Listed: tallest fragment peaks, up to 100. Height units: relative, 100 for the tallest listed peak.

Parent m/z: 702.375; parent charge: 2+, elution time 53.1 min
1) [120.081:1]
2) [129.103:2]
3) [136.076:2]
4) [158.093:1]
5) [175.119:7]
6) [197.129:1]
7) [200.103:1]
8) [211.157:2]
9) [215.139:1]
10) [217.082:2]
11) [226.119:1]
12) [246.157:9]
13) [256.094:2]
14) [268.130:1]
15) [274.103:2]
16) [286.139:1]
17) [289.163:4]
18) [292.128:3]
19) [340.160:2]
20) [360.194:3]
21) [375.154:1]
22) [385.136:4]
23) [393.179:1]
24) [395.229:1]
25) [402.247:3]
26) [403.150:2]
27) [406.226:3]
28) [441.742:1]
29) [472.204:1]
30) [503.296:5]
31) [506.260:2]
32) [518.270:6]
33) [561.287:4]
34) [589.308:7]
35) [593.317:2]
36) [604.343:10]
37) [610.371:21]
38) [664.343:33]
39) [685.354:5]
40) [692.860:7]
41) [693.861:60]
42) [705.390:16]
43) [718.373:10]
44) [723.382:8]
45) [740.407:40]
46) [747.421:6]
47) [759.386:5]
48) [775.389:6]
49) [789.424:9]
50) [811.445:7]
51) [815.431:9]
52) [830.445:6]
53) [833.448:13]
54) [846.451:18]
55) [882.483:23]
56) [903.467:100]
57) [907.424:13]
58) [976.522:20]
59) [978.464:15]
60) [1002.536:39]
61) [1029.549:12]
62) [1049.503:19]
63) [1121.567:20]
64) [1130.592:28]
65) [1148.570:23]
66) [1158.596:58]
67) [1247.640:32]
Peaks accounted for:
y1 +R: 175.12
y2 +A: 246.16
y6: 664.34
y9 +AGD: 907.42
y10 +A: 978.46
y11 +A: 1049.50
y12 +V: 1148.57
y13 +V: 1247.64
b8: 740.41
b9 +A: 811.45
b9 2+: 406.23
b10 +A: 882.48
b10 2+: 441.74
b11 +F: 1029.55
b12 +E: 1158.60
y1-NH3: 158.09
b8-NH3: 723.38
a12: 1130.59
prec-NH3 2+: 693.86
internal AAG: 200.10
F immonium: 120.08
Ranked matches:
- RVVAAAGDAAFEAR (prob. 99%)
Modifications: none
Elemental formula: C60H98N20O19
Bond coverage: 11 of 13
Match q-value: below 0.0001

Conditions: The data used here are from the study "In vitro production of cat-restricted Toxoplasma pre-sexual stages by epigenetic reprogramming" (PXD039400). Species listed for the study: Homo sapiens and Toxoplasma gondii RH. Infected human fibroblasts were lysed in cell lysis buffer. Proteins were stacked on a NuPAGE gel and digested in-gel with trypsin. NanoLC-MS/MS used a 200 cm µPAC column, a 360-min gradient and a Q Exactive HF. Sample conditions: strain: RH AP2XII-1 mAID / AP2XI-2 mAID; material: infected human foreskin fibroblast cells; genotype: AP2XII-1 and AP2XI-2 conditional double knockdown (auxin-inducible degron); treatment: indole-3-acetic acid (AP2 depletion); time: 48 h; medium: DMEM with 10% fetal bovine serum. For digestion, trypsin was used. The data come from Q Exactive HF.